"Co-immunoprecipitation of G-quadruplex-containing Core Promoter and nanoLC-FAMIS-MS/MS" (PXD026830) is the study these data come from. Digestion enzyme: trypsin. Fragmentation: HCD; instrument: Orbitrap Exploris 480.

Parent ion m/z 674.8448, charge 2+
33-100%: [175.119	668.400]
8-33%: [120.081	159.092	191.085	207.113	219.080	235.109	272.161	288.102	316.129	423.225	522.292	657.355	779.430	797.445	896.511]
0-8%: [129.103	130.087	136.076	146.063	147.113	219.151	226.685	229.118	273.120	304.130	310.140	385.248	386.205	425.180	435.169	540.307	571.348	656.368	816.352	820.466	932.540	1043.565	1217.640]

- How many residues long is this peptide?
  12 residues in total.

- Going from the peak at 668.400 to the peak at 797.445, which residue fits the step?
  The interval measures 129.045 and matches glutamate (E), residue mass 129.043.

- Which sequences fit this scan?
  MSSFVEPPDIVK (99%)

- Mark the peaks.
  120.081 -> imm(F), 129.103 -> y1-H2O, 130.087 -> y1-NH3, 147.113 -> y1, 191.085 -> a2, 207.113 -> int SF-CO, 219.080 -> b2, 229.118 -> int VE, 235.109 -> int SF, 288.102 -> b3-H2O, 310.140 -> int PPD, 423.225 -> int VEPP, 435.169 -> b4-H2O, 522.292 -> y9^2, 571.348 -> y5, 668.400 -> y6, 779.430 -> y7-H2O, 797.445 -> y7, 896.511 -> y8, 1043.565 -> y9, 1217.640 -> y11